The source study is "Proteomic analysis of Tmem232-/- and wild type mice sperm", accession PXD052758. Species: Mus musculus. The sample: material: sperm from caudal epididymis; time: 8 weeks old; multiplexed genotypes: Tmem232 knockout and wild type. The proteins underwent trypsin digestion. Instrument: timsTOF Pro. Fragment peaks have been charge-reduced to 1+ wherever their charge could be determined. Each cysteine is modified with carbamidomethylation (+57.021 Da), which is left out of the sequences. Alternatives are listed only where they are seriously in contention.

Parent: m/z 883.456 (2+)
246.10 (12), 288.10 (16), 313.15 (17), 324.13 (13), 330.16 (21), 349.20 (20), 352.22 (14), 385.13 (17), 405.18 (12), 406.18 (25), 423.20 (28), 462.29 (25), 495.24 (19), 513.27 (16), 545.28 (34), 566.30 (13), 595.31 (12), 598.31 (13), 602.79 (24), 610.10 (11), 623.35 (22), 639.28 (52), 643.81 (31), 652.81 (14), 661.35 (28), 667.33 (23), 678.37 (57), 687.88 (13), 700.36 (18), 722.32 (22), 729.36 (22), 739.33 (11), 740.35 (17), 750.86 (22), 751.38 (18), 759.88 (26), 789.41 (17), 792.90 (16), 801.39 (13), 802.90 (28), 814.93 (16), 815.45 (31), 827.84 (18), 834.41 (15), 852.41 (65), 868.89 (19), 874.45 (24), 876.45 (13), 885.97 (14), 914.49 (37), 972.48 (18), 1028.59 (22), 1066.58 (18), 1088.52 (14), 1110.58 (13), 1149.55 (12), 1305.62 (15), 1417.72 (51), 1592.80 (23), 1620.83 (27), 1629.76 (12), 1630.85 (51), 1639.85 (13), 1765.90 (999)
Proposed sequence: HGEVNTTLHVDTLTTK
Reliability: 99%
Lower-ranked matches: nothing close
Chemical formula: C75H124N22O27
Theoretical neutral mass: 1764.9006 Da
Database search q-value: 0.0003
Observed mass: 1764.897 Da
Interpreted peaks:
324.13,b_3
349.20,y_3
405.18,b_4-H2O
423.20,b_4
462.29,y_4
495.24,b_9^2+
643.81,b_12-H2O^2+
652.81,b_12^2+
661.35,y_6-NH3
678.37,y_6
700.36,b_13-H2O^2+
722.32,b_7-NH3
739.33,b_7
750.86,b_14-H2O^2+
751.38,b_14-NH3^2+
759.88,b_14^2+
801.39,b_15-H2O^2+
814.93,y_15^2+
834.41,b_8-H2O
852.41,b_8
874.45,precursor-H2O^2+
914.49,y_8
1417.72,b_13
1765.90,precursor